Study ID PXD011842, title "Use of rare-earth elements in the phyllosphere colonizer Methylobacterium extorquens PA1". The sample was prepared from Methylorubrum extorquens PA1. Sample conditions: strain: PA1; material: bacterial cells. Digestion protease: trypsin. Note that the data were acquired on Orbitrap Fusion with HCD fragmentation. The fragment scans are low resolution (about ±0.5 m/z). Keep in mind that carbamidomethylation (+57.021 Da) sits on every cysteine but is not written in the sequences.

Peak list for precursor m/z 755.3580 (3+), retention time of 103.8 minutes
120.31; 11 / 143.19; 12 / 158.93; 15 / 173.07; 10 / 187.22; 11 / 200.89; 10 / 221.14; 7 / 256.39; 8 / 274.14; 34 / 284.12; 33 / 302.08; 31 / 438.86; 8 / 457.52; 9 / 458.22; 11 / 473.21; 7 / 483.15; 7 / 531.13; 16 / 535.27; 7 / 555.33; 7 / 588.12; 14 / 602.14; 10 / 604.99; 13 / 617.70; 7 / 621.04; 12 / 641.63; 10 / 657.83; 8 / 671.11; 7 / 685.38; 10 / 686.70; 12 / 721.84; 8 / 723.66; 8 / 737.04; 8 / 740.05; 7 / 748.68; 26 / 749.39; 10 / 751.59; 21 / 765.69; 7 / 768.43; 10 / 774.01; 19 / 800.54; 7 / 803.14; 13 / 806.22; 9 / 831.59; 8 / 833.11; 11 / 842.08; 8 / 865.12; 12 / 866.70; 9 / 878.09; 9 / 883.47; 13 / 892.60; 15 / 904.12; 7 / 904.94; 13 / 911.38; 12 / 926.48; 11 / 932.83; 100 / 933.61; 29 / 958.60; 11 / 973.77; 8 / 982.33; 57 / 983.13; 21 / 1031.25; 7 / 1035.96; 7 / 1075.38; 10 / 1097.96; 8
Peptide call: DWVGFLDEVIADRDEGQSGR
Estimated probability: 99%
Modifications: none; Molecular formula: C97H146N28O35; Theoretical neutral mass: 2263.0505 Da; Cleavages seen: 6 of 19; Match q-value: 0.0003; Protein: Putative cytochrome P450 (TK0001_4848, A0A2N9AVU2)
Annotation: [(158.93, "Imm-W"), (274.14, "a2"), (284.12, "b2-H2O"), (302.08, "b2"), (458.22, "b4"), (602.14, "y11^2"), (749.39, "precursor-H2O^3"), (774.01, "y14^2"), (904.12, "y16^2"), (932.83, "y17^2"), (982.33, "y18^2"), (1075.38, "y19^2")]